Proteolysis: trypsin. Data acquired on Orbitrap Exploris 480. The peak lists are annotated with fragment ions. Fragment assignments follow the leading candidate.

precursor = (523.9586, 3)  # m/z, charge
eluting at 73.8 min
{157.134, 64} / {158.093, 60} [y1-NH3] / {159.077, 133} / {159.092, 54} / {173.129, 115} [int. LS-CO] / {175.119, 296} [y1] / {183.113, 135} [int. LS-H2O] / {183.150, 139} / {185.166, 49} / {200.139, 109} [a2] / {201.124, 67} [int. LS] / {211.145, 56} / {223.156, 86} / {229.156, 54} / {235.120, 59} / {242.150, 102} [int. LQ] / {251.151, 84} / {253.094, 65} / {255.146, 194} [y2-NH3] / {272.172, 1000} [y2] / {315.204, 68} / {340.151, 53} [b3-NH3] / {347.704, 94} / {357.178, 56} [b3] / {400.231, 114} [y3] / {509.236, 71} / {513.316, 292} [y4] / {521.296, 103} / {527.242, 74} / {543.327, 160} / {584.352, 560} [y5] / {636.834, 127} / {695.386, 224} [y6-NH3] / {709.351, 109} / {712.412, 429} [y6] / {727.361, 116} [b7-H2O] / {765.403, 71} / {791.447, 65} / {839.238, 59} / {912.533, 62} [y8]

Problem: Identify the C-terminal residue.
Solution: R (arginine).

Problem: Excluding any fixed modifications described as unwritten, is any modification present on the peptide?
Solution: No modifications to list.

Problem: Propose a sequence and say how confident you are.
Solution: QVESTLSLQALQPR, probability 0.99

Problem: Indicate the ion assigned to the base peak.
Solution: m/z 272.172 is due to y2, that is, the last 2 residues (PR), charge 1+.

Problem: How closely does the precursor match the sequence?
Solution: Calc. m/z 523.9580, error +1.1 ppm.

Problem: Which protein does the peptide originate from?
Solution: Inner membrane ALBINO3-like protein 2, chloroplastic (ALB3.2, Q8LKI3), residues 123 to 136.